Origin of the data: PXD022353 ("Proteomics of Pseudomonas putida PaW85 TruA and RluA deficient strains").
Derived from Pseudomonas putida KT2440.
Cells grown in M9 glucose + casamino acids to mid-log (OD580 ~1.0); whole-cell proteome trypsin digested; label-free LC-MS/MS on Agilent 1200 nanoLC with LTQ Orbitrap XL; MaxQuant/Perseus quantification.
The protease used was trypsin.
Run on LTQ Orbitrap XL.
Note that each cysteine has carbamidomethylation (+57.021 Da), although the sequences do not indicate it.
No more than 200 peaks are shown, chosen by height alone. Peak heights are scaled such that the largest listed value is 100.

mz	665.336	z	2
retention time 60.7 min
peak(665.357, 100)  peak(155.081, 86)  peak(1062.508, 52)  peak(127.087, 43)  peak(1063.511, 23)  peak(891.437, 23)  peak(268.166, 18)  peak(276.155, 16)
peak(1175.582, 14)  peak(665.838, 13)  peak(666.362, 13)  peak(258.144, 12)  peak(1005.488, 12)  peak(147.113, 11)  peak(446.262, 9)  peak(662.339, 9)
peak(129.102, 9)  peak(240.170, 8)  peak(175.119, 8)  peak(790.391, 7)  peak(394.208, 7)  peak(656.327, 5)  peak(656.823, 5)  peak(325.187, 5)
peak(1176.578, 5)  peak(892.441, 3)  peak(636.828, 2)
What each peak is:
147.113 y1
276.155 y2
446.262 y4
662.339 y6
790.391 y7
891.437 y8
1005.488 y9
1062.508 y10
1175.582 y11
636.828 y12++
155.081 b2
268.166 b3
325.187 b4
129.102 y1-H2O
258.144 y2-H2O
127.087 a2
240.170 a3
656.327 precursor-H2O++
656.823 precursor-H2O++ M+1
892.441 y8 M+1
1063.511 y10 M+1
1176.578 y11 M+1
Peptide: GPLGNTQTDAVEK, probability 99%
Modified residues: none
Chemical formula: C55H92N16O22
Calculated mass: 1328.6572 Da
Share of listed intensity explained: 73%
Cleavages seen: 10 of 12
Protein: ATP synthase subunit alpha (atpA, Q88BX2)
Taxon: Pseudomonas putida
Observed mass: 1328.657 Da